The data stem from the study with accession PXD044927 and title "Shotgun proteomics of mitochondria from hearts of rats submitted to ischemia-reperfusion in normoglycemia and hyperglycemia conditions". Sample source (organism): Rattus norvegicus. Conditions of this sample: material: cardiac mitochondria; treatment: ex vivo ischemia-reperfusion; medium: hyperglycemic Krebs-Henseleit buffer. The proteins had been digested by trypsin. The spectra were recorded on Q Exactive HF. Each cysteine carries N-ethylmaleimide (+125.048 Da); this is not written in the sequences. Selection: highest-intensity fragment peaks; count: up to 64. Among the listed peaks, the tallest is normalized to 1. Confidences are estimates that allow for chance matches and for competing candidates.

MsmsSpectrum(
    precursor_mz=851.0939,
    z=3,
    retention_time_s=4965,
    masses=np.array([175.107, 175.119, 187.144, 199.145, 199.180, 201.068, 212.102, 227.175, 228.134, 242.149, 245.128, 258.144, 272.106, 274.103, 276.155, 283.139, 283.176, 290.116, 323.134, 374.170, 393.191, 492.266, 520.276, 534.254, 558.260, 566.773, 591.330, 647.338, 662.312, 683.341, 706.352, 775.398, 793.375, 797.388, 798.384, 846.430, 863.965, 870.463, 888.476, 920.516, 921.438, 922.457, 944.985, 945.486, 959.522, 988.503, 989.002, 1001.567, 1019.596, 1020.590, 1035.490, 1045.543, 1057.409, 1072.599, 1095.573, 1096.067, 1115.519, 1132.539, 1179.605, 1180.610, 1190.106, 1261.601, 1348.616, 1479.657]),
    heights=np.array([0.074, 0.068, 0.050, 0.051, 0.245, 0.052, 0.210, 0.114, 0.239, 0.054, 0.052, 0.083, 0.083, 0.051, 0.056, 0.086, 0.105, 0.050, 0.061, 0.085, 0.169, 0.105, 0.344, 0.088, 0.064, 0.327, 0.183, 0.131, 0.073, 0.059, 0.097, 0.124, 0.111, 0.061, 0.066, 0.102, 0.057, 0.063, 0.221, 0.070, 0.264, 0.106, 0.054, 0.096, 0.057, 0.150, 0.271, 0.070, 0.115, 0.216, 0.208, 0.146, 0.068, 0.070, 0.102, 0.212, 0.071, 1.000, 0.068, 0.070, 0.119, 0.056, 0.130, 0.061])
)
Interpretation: LISGEFIGALAMSEPNAGSDVVSMR (very likely)
PTMs: none | Precursor mass error: +5.5 ppm | Intensity explained: 55% | Source protein: Isovaleryl-CoA dehydrogenase, mitochondrial (Ivd, P12007) | Protein positions: 154-178 | Protein's organism: Rattus norvegicus | Precursor neutral mass: 2550.260 Da | Stretches of unproven order: S3-F6, I7-A9, A17-G18, S23-M24
Fragment matches: 175.12 (y1), 199.15 (int. VV), 199.18 (a2), 212.10 (int. PN), 227.18 (b2), 242.15 (int. IGA), 258.14 (int. ISG), 272.11 (int. AMS-H2O), 274.10 (int. SGE), 283.14 (int. PNA), 290.12 (int. AMS), 393.19 (y3), 492.27 (y4), 558.26 (y11-NH3 2+), 566.77 (y11 2+), 591.33 (y5), 647.34 (b6), 706.35 (y6), 793.38 (y7), 870.46 (b9-H2O), 888.48 (b9), 921.44 (y9), 1001.57 (b10), 1035.49 (y10), 1072.60 (b11), 1115.52 (y11-NH3), 1132.54 (y11), 1261.60 (y12), 1348.62 (y13), 1479.66 (y14)